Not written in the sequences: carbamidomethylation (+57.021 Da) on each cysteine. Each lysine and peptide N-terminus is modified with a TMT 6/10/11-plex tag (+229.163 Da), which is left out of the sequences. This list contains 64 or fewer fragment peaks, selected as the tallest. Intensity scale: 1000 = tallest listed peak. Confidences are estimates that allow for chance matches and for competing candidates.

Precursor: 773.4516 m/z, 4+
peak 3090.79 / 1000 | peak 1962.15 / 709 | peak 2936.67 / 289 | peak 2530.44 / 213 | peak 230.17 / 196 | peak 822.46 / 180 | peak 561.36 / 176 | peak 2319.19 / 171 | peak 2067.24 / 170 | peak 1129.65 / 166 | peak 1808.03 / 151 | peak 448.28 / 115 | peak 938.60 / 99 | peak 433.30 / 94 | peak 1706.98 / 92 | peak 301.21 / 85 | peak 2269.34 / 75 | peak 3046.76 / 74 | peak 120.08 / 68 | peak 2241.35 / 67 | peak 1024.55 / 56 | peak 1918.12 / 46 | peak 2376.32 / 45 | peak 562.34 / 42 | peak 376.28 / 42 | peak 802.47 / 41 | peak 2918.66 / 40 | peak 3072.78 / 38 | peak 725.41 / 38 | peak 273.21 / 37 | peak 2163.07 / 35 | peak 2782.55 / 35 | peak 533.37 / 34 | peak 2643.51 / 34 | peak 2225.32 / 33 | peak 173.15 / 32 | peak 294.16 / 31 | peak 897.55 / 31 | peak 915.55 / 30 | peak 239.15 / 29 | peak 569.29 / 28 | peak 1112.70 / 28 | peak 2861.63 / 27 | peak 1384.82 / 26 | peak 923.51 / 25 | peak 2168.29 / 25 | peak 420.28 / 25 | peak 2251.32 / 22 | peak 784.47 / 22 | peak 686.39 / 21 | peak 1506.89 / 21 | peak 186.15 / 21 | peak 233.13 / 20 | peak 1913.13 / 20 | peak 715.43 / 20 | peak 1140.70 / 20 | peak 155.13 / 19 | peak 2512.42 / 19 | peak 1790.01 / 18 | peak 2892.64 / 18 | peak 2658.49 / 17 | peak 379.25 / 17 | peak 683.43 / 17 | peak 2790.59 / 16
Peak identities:
120.08  imm F
230.17  intact tag
273.21  a1
301.21  b1
376.28  y1
420.28  a2
433.30  y2
448.28  b2
533.37  a3
561.36  b3
562.34  y3
569.29  internal PGSLVD
683.43  internal PIKD
715.43  b5
725.41  y4
802.47  b6
822.46  y5
915.55  b7
923.51  y6
1024.55  y7
1129.65  b9
1384.82  b11
1706.98  y11
1962.15  y13
2067.24  b15
2168.29  b16
2241.35  a17
2251.32  b17-H2O
2269.34  b17
2512.42  b19-NH3
2530.44  y19
2643.51  y20
2658.49  b20
2790.59  y21
3090.79  parent
Peptide matches:
1. AFLPGSLVDVRPIKDTTPYEGK	very high, 99%
Mods: only the fixed ones; Chemical formula: C134[13C]12H235N30[15N]3O39; Cleavages seen: 15 of 21; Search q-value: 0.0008; Protein match: 30S ribosomal protein S1 (rpsA, Q0KDH6); Stretches of unproven order: P4-G5, V8-D9, V10-R11, P12-D15

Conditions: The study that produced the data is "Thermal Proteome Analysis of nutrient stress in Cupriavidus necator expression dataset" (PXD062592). Sample source (organism): Cupriavidus necator H16. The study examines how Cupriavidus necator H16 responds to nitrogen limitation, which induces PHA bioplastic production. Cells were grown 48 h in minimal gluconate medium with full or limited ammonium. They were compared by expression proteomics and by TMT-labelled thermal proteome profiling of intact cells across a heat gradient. Sample details: strain: H16; material: cells. The digesting enzyme was trypsin. Source instrument: Q Exactive. These are deconvoluted peaks, so an ion of higher charge, the precursor included, can appear at its 1+ m/z.